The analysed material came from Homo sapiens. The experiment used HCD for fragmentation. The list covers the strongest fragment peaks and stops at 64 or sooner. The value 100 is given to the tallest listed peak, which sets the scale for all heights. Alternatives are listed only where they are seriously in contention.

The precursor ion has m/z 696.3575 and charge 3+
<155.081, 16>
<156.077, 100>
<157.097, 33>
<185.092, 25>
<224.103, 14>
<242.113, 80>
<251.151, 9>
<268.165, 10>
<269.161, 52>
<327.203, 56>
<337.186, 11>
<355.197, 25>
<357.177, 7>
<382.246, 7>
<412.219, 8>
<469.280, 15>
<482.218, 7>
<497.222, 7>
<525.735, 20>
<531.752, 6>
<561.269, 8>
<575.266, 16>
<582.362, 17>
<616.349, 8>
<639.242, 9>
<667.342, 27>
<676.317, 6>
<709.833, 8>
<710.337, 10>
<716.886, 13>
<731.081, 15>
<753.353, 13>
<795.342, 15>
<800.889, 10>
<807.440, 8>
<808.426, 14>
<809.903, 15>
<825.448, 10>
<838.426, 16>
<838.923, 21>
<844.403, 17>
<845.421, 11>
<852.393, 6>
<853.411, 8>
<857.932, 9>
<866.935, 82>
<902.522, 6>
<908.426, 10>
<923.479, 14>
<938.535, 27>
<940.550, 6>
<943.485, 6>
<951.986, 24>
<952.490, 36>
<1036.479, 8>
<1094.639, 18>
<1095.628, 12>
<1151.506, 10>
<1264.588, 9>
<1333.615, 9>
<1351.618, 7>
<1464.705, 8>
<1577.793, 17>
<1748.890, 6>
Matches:
#1 SPGLGGGEGGSHGVIQDLSILH | 99%
Formula: C89H143N27O31; Calculated monoisotopic mass: 2086.0443 Da; Precursor mass error: +3.0 ppm; Matched intensity: 80%; From protein: Zinc finger protein 281 (ZNF281, Q9Y2X9); Position in protein: 160-181; Order not shown by the fragments: G6-E8, G9-S11, Q16-D17
Annotated peaks:
<155.081, 16> [int. PG]
<156.077, 100> [y1]
<157.097, 33> [a2]
<185.092, 25> [b2]
<224.103, 14> [b3-H2O]
<242.113, 80> [b3]
<251.151, 9> [y2-H2O]
<268.165, 10> [int. PGL]
<269.161, 52> [y2]
<327.203, 56> [a4]
<337.186, 11> [b4-H2O]
<355.197, 25> [b4]
<357.177, 7> [int. IQD]
<382.246, 7> [y3]
<412.219, 8> [b5]
<469.280, 15> [y4]
<482.218, 7> [n/a]
<497.222, 7> [b12^2]
<525.735, 20> [b13^2]
<531.752, 6> [n/a]
<561.269, 8> [n/a]
<575.266, 16> [b14^2]
<582.362, 17> [y5]
<616.349, 8> [y11^2]
<639.242, 9> [n/a]
<667.342, 27> [y21^3]
<676.317, 6> [n/a]
<709.833, 8> [n/a]
<710.337, 10> [n/a]
<716.886, 13> [y14^2]
<731.081, 15> [n/a]
<753.353, 13> [b17^2]
<795.342, 15> [n/a]
<800.889, 10> [b18-H2O^2]
<807.440, 8> [y7-H2O]
<808.426, 14> [y7-NH3]
<809.903, 15> [b18^2]
<825.448, 10> [y7]
<838.426, 16> [y17^2]
<838.923, 21> [y17^2 13C]
<844.403, 17> [b19-H2O^2]
<845.421, 11> [n/a]
<852.393, 6> [n/a]
<853.411, 8> [b19^2]
<857.932, 9> [y18-H2O^2]
<866.935, 82> [y18^2]
<902.522, 6> [n/a]
<908.426, 10> [n/a]
<923.479, 14> [y19^2]
<938.535, 27> [y8]
<940.550, 6> [n/a]
<943.485, 6> [y20-NH3^2]
<951.986, 24> [y20^2]
<952.490, 36> [y20^2 13C]
<1036.479, 8> [n/a]
<1094.639, 18> [n/a]
<1095.628, 12> [n/a]
<1151.506, 10> [n/a]
<1264.588, 9> [n/a]
<1333.615, 9> [n/a]
<1351.618, 7> [n/a]
<1464.705, 8> [n/a]
<1577.793, 17> [n/a]
<1748.890, 6> [n/a]